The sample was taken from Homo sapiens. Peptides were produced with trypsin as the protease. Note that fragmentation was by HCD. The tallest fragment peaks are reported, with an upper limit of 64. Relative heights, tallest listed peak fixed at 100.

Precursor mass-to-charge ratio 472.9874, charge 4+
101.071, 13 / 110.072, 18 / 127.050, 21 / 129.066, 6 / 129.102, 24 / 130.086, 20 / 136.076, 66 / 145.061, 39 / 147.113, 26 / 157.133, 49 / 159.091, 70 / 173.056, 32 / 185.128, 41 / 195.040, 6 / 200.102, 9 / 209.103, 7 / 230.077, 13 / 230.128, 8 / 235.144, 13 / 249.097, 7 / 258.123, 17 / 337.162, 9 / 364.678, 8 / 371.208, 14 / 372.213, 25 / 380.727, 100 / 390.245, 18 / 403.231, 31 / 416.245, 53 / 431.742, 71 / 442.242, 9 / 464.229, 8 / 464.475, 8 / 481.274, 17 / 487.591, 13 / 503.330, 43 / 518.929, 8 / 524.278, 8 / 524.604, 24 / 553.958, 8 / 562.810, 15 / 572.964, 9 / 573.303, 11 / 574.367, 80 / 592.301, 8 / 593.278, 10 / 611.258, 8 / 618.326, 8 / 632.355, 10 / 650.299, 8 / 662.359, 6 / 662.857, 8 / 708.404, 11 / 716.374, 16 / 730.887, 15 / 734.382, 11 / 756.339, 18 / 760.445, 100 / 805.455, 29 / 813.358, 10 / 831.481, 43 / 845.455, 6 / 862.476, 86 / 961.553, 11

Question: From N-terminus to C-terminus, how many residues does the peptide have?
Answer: 17 residues in total.

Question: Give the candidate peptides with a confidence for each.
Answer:
1. DGGAQHAQYVGPYRLEK | 0.99

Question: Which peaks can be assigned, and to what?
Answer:
  101.07 Q immonium
  110.07 H immonium
  129.10 y1-H2O
  130.09 y1-NH3
  136.08 Y immonium
  145.06 a2
  147.11 y1
  173.06 b2
  230.08 b3
  337.16 internal AQH
  372.21 y3-NH3
  403.23 y6^2
  431.74 y7^2
  481.27 y8^2
  487.59 y12^3
  553.96 y14^3
  562.81 y9^2
  572.96 y15^3
  573.30 y15^3 iso1
  618.33 y10-NH3^2
  662.36 y11^2
  662.86 y11^2 iso1
  708.40 y5
  730.89 y12^2
  805.46 y6
  845.46 y7-NH3
  862.48 y7
  961.55 y8
Further peaks fit a co-eluting peptide: IAWALSRK (2+), giving b2 185.13, b3 371.21, y3 390.25, b4 442.24, y4 503.33, y5 574.37, y6 760.45, y7 831.48